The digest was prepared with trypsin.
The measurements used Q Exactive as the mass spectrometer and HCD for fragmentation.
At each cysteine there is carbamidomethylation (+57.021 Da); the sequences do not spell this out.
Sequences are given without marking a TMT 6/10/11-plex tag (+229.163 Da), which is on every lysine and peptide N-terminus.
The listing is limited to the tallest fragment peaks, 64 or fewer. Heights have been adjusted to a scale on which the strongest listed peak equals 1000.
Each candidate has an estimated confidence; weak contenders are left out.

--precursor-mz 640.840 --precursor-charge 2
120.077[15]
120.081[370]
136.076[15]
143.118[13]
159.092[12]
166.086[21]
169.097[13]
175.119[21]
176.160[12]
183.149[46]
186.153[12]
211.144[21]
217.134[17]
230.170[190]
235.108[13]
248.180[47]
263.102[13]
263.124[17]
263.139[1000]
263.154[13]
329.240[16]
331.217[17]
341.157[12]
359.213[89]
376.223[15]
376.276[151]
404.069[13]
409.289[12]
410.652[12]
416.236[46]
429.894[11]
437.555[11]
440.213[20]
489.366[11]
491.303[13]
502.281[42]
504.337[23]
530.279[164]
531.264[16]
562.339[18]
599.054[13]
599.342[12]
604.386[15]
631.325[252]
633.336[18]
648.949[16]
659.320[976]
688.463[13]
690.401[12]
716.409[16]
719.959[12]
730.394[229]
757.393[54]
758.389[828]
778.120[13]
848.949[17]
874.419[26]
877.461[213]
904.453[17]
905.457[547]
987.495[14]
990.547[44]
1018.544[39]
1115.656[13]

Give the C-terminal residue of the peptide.
Phenylalanine, i.e. F.

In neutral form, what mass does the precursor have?
M = (m/z − 1.00728) × 2 = 1279.665 Da.

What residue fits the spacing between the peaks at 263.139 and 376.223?
The gap equals 113.084 and corresponds to leucine or isoleucine (L/I), which has a residue mass of 113.084.

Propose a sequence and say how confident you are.
EGNEVFLPF
Probability: 99%

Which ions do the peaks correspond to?
263.14: y2+; 659.32: b4+; 758.39: b5+; 905.46: b6+; 120.08: imm. F; 631.33: a4+; 730.39: a5+; 877.46: a6+; 230.17: tag ion; 530.28: b3+; 359.21: b1+; 183.15: internal LP-CO; 416.24: b2+; 990.55: a7+; 502.28: a3+; 1018.54: b7+; 211.14: internal LP; 166.09: y1+; 331.22: a1+; 904.45: y8-H2O+; 376.22: y3+

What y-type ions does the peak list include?
y1, y2 and y3.

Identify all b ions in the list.
b1, b2, b3, b4, b5, b6 and b7.

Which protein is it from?
D-glucuronyl C5-epimerase (GLCE, O94923), residues 122 to 130.